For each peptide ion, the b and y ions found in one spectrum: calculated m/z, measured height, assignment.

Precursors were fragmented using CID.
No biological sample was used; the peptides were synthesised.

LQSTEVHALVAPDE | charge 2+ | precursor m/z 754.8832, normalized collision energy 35
Masse 242.150, Int. 20 b2
Masse 263.087, Int. 40 y2
Masse 360.140, Int. 549 y3
Masse 431.177, Int. 599 y4
Masse 490.264, Int. 30 b9^2
Masse 530.246, Int. 50 y5
Masse 559.272, Int. 10 b5
Masse 575.317, Int. 20 b11^2
Masse 623.843, Int. 40 b12^2
Masse 643.330, Int. 20 y6
Masse 658.341, Int. 30 b6
Masse 681.357, Int. 100 b13^2
Masse 698.341, Int. 20 y13^2
Masse 714.367, Int. 30 y7
Masse 795.400, Int. 20 b7
Masse 851.426, Int. 50 y8
Masse 866.437, Int. 40 b8
Masse 950.494, Int. 50 y9
Masse 979.521, Int. 170 b9
Masse 1078.589, Int. 999 b10
Masse 1079.537, Int. 519 y10
Masse 1149.626, Int. 909 b11
Masse 1180.584, Int. 20 y11
Masse 1267.616, Int. 130 y12

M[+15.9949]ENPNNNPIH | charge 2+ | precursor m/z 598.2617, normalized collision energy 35
Masse 269.161, Int. 10 y2
Masse 277.085, Int. 250 b2
Masse 354.675, Int. 10 y6^2
Masse 366.214, Int. 360 y3
Masse 391.128, Int. 300 b3
Masse 403.201, Int. 40 y7^2
Masse 460.223, Int. 130 y8^2
Masse 480.257, Int. 210 y4
Masse 488.181, Int. 20 b4
Masse 524.744, Int. 80 y9^2
Masse 708.342, Int. 40 y6
Masse 716.267, Int. 110 b6
Masse 805.395, Int. 999 y7
Masse 830.310, Int. 240 b7
Masse 919.438, Int. 380 y8
Masse 927.362, Int. 10 b8
Masse 1040.447, Int. 130 b9
Masse 1048.481, Int. 30 y9

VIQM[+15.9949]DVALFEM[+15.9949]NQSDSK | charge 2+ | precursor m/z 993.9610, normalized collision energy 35
Masse 341.218, Int. 30 b3
Masse 349.172, Int. 30 y3
Masse 436.204, Int. 100 y4
Masse 488.254, Int. 30 b4
Masse 564.262, Int. 50 y5
Masse 603.281, Int. 110 b5
Masse 643.290, Int. 50 y11^2
Masse 678.305, Int. 170 y6
Masse 692.824, Int. 10 y12^2
Masse 702.349, Int. 240 b6
Masse 750.338, Int. 10 y13^2
Masse 773.386, Int. 320 b7
Masse 823.855, Int. 60 y14^2
Masse 825.341, Int. 270 y7
Masse 886.470, Int. 539 b8
Masse 887.885, Int. 569 y15^2
Masse 944.427, Int. 60 y16^2
Masse 954.383, Int. 789 y8
Masse 1033.539, Int. 380 b9
Masse 1101.452, Int. 999 y9
Masse 1162.581, Int. 140 b10
Masse 1214.536, Int. 589 y10
Masse 1285.573, Int. 679 y11
Masse 1309.617, Int. 90 b11
Masse 1384.641, Int. 100 y12
Masse 1423.660, Int. 40 b12
Masse 1499.668, Int. 90 y13
Masse 1551.718, Int. 100 b13
Masse 1638.750, Int. 40 b14
Masse 1646.704, Int. 70 y14
Masse 1753.777, Int. 80 b15
Masse 1840.809, Int. 10 b16

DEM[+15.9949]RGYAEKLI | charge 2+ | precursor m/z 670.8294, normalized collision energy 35
Masse 245.186, Int. 40 y2
Masse 373.281, Int. 50 y3
Masse 475.277, Int. 20 y8^2
Masse 484.693, Int. 20 b8^2
Masse 502.324, Int. 10 y4
Masse 548.213, Int. 70 b4
Masse 548.740, Int. 160 b9^2
Masse 573.361, Int. 210 y5
Masse 605.235, Int. 999 b5
Masse 613.316, Int. 150 y10^2
Masse 768.298, Int. 90 b6
Masse 839.335, Int. 140 b7
Masse 968.378, Int. 340 b8
Masse 1096.582, Int. 160 y9

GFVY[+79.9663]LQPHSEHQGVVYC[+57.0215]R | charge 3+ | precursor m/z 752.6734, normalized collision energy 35
Masse 304.166, Int. 20 b3
Masse 498.213, Int. 30 y3
Masse 509.748, Int. 20 y8^2
Masse 547.195, Int. 80 b4
Masse 574.269, Int. 10 y9^2
Masse 597.281, Int. 60 y4
Masse 617.785, Int. 70 y10^2
Masse 619.766, Int. 20 b10^2
Masse 660.279, Int. 100 b5
Masse 686.315, Int. 90 y11^2
Masse 688.295, Int. 50 b11^2
Masse 696.350, Int. 30 y5
Masse 734.841, Int. 999 y12^2
Masse 780.835, Int. 30 b13^2
Masse 788.338, Int. 110 b6
Masse 798.870, Int. 80 y13^2
Masse 830.369, Int. 50 b14^2
Masse 855.412, Int. 230 y14^2
Masse 879.904, Int. 30 b15^2
Masse 881.430, Int. 40 y7
Masse 885.391, Int. 10 b7
Masse 961.435, Int. 10 b16^2
Masse 976.927, Int. 300 y15^2
Masse 1018.489, Int. 30 y8
Masse 1022.450, Int. 30 b8
Masse 1026.462, Int. 130 y16^2
Masse 1041.451, Int. 10 b17^2
Masse 1234.563, Int. 20 y10
Masse 1238.524, Int. 10 b10
Masse 1375.583, Int. 10 b11

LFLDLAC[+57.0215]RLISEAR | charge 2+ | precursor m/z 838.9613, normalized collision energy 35
Masse 246.156, Int. 120 y2
Masse 261.160, Int. 20 b2
Masse 462.231, Int. 60 y4
Masse 489.271, Int. 20 b4
Masse 495.266, Int. 10 b8^2
Masse 502.769, Int. 10 y8^2
Masse 538.287, Int. 20 y9^2
Masse 551.807, Int. 20 b9^2
Masse 575.315, Int. 60 y5
Masse 594.830, Int. 999 y10^2
Masse 602.355, Int. 10 b5
Masse 652.343, Int. 40 y11^2
Masse 673.392, Int. 20 b6
Masse 688.399, Int. 90 y6
Masse 708.885, Int. 30 y12^2
Masse 782.419, Int. 20 y13^2
Masse 989.524, Int. 60 b8
Masse 1075.568, Int. 20 y9
Masse 1102.608, Int. 40 b9
Masse 1188.652, Int. 20 y10
Masse 1215.692, Int. 110 b10
Masse 1302.724, Int. 30 b11
Masse 1303.679, Int. 20 y11
Masse 1431.766, Int. 450 b12
Masse 1502.804, Int. 100 b13

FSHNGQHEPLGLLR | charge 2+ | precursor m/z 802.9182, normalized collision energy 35
Masse 288.203, Int. 40 y2
Masse 372.167, Int. 60 b3
Masse 399.248, Int. 20 y7^2
Masse 401.287, Int. 30 y3
Masse 458.309, Int. 120 y4
Masse 467.777, Int. 20 y8^2
Masse 469.199, Int. 20 b8^2
Masse 486.210, Int. 90 b4
Masse 543.231, Int. 50 b5
Masse 560.317, Int. 40 y10^2
Masse 571.393, Int. 20 y5
Masse 574.268, Int. 20 b10^2
Masse 602.778, Int. 30 b11^2
Masse 617.339, Int. 150 y11^2
Masse 659.320, Int. 60 b12^2
Masse 668.445, Int. 989 y6
Masse 671.290, Int. 230 b6
Masse 685.868, Int. 999 y12^2
Masse 715.862, Int. 40 b13^2
Masse 729.384, Int. 150 y13^2
Masse 797.488, Int. 90 y7
Masse 808.349, Int. 20 b7
Masse 934.547, Int. 410 y8
Masse 937.391, Int. 460 b8
Masse 1062.605, Int. 70 y9
Masse 1119.627, Int. 300 y10
Masse 1147.528, Int. 70 b10
Masse 1204.549, Int. 20 b11
Masse 1233.670, Int. 210 y11
Masse 1317.633, Int. 40 b12
Masse 1370.729, Int. 20 y12
Masse 1430.718, Int. 130 b13
Masse 1457.761, Int. 20 y13

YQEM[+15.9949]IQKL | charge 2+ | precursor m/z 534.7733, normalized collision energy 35
Masse 260.197, Int. 440 y2
Masse 292.129, Int. 400 b2
Masse 388.255, Int. 130 y3
Masse 389.212, Int. 40 y6^2
Masse 421.172, Int. 100 b3
Masse 453.242, Int. 120 y7^2
Masse 469.226, Int. 140 b7^2
Masse 501.340, Int. 140 y4
Masse 568.207, Int. 120 b4
Masse 648.375, Int. 140 y5
Masse 681.291, Int. 300 b5
Masse 777.417, Int. 999 y6
Masse 809.350, Int. 949 b6
Masse 905.476, Int. 50 y7
Masse 937.445, Int. 70 b7

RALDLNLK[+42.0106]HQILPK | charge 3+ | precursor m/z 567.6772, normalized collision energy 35
Masse 244.166, Int. 220 y2
Masse 357.250, Int. 80 y3
Masse 368.229, Int. 80 y6^2
Masse 453.282, Int. 50 y7^2
Masse 456.257, Int. 270 b4
Masse 470.334, Int. 40 y4
Masse 483.790, Int. 20 b8^2
Masse 509.824, Int. 50 y8^2
Masse 552.320, Int. 90 b9^2
Masse 598.392, Int. 80 y5
Masse 616.349, Int. 390 b10^2
Masse 623.388, Int. 290 y10^2
Masse 672.891, Int. 739 b11^2
Masse 683.383, Int. 120 b6
Masse 729.433, Int. 999 b12^2
Masse 735.451, Int. 250 y6
Masse 737.443, Int. 20 y12^2
Masse 772.962, Int. 10 y13^2
Masse 777.959, Int. 20 b13^2
Masse 796.468, Int. 70 b7
Masse 905.557, Int. 80 y7
Masse 966.573, Int. 110 b8
Masse 1018.641, Int. 20 y8
Masse 1103.632, Int. 10 b9

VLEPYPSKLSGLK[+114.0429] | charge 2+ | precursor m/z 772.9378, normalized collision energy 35
Masse 261.156, Int. 200 y1
Masse 342.202, Int. 70 b3
Masse 374.240, Int. 30 y2
Masse 431.261, Int. 60 y3
Masse 472.282, Int. 140 y8^2
Masse 518.293, Int. 60 y4
Masse 553.814, Int. 50 y9^2
Masse 602.318, Int. 999 b5
Masse 631.377, Int. 40 y5
Masse 666.862, Int. 150 y11^2
Masse 699.371, Int. 10 b6
Masse 723.404, Int. 30 y12^2
Masse 759.472, Int. 30 y6
Masse 846.504, Int. 40 y7
Masse 943.557, Int. 709 y8
Masse 1027.582, Int. 40 b9
Masse 1106.620, Int. 40 y9
Masse 1114.614, Int. 60 b10
Masse 1171.636, Int. 20 b11
Masse 1203.673, Int. 500 y10
Masse 1284.720, Int. 150 b12
Masse 1332.716, Int. 30 y11

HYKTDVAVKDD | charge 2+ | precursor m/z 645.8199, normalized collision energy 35
Masse 249.072, Int. 20 y2
Masse 274.140, Int. 20 y5^2
Masse 301.130, Int. 390 b2
Masse 372.687, Int. 10 b6^2
Masse 377.167, Int. 380 y3
Masse 408.206, Int. 40 b7^2
Masse 429.224, Int. 50 b3
Masse 457.740, Int. 190 b8^2
Masse 476.235, Int. 160 y4
Masse 495.759, Int. 30 y9^2
Masse 521.788, Int. 460 b9^2
Masse 530.272, Int. 20 b4
Masse 547.272, Int. 90 y5
Masse 577.290, Int. 250 y10^2
Masse 579.301, Int. 999 b10^2
Masse 744.367, Int. 140 b6
Masse 761.368, Int. 40 y7
Masse 815.405, Int. 230 b7
Masse 862.415, Int. 160 y8
Masse 914.473, Int. 889 b8
Masse 990.510, Int. 400 y9
Masse 1153.573, Int. 110 y10